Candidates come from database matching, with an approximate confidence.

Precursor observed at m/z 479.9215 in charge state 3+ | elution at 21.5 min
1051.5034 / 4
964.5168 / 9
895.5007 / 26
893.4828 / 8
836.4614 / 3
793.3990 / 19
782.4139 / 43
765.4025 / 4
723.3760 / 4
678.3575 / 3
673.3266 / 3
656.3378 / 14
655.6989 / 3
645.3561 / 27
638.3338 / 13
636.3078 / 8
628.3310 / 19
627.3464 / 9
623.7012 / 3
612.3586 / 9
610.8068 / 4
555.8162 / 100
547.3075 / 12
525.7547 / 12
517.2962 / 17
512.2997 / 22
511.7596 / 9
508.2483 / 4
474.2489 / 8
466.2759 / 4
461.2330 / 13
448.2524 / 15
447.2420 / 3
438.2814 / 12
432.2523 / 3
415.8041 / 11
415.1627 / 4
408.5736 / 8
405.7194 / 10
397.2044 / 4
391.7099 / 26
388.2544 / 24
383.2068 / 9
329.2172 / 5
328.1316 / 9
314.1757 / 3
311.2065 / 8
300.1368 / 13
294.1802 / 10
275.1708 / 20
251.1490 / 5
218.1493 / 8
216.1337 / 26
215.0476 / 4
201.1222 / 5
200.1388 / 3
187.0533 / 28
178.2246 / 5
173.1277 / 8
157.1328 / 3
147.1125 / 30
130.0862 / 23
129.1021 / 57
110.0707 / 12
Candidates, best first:
1. C(pyrocam)AISKLHQELGAK (confidence 75%)
Precursor neutral mass: 1436.743 Da
Fragment annotation:
- Imm-H, 110.0707
- y1-H2O, 129.1021
- y1-NH3, 130.0862
- y1, 147.1125
- a2, 187.0533
- y2-H2O, 200.1388
- y2-NH3, 201.1222
- b2, 215.0476
- internal-SK, 216.1337
- y2, 218.1493
- internal-LH, 251.1490
- y3, 275.1708
- a3, 300.1368
- internal-ISK-H2O, 311.2065
- y6-H2O++, 314.1757
- b3, 328.1316
- internal-ISK, 329.2172
- y4, 388.2544
- y7++, 391.7099
- b7++, 397.2044
- y11+++, 408.5736
- b4, 415.1627
- y12+++, 432.2523
- y8++, 448.2524
- b8++, 461.2330
- internal-SKLH, 466.2759
- precursor-NH3+++, 474.2489
- internal-LHQE, 508.2483
- y9++, 512.2997
- y5, 517.2962
- b9++, 525.7547
- y10-NH3++, 547.3075
- y10++, 555.8162
- b11++, 610.8068
- y11++, 612.3586
- y6-H2O, 627.3464
- y6-NH3, 628.3310
- b6-H2O, 638.3338
- y6, 645.3561
- b6, 656.3378
- a7, 765.4025
- y7, 782.4139
- b7, 793.3990
- y8, 895.5007

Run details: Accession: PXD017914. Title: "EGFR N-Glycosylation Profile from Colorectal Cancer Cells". Organism(s): Homo sapiens. Experimental condition: material: EGFR immunoprecipitate from colorectal cancer cells (in-gel digest); extract: EGFR immunoprecipitation, ~170 kDa gel band. The proteins had been digested by trypsin. The instrument in this experiment was Orbitrap Fusion; ions were fragmented by HCD.